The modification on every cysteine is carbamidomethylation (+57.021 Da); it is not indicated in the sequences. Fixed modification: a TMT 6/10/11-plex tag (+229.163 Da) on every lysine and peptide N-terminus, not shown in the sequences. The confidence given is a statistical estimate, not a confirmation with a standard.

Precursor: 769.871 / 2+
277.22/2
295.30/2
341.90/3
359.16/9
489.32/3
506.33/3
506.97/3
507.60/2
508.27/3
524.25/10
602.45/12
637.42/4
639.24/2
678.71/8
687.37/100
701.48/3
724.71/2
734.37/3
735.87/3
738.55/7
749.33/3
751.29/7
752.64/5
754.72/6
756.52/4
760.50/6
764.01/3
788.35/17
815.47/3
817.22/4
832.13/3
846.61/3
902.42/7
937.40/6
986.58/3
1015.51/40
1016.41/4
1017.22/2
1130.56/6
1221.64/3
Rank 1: SGDIWNIDNEF, 0.99
Mods: only the fixed ones | Chemical formula: C66[13C]4H100N15[15N]O23 | Calculated mass: 1537.7252 Da | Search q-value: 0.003 | Source protein: Transferrin receptor protein 1 (Tfrc, Q62351) | Species: Mus musculus | Observed mass: 1537.727 Da
Assignments: 524.25 y4 | 637.42 y5 +I | 751.29 y6 +N | 937.40 y7 +W | 489.32 b3 +SGD | 602.45 b4 +I | 788.35 b5 +W | 902.42 b6 +N | 1015.51 b7 +I | 1130.56 b8 +D | 734.37 y6-NH3 | 760.50 a5 | 1016.41 b7 13C

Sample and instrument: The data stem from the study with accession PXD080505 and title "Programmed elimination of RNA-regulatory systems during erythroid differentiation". Species listed for the study: Homo sapiens and Mus musculus. Sample conditions: material: sorted blood reticulocytes; method: TMT multiplexed, SPS-MS3 with FAIMS; fraction: BPRP fraction 10. Digestion: trypsin. Fragmentation by CID. Fragment tolerance: 0.5 m/z.